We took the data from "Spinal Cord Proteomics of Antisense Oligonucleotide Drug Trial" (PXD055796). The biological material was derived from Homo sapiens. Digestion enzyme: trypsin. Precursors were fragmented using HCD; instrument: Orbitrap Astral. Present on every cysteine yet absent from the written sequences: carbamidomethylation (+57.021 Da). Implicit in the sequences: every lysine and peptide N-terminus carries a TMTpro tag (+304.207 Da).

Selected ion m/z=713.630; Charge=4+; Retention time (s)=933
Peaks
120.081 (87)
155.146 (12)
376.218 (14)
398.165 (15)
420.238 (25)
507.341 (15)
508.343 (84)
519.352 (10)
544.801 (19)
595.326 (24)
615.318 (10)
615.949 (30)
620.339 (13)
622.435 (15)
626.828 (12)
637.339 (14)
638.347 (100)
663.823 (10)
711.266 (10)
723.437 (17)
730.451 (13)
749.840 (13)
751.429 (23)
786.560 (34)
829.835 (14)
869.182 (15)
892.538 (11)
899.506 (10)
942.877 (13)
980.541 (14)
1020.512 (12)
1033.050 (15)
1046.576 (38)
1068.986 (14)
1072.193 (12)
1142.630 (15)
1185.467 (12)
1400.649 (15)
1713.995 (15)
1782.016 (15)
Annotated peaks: y2 (508.343), b1 (420.238), b3 (638.347), b4 (751.429), b3-18 (620.339), a4 (723.437), imm. F (120.081)
Top hit: DFAIFGFDEDLQQEGTLLGK
Match confidence: 0.60
Other possibilities: anything else (confidence 0.40)
Measured neutral mass: 2850.491 Da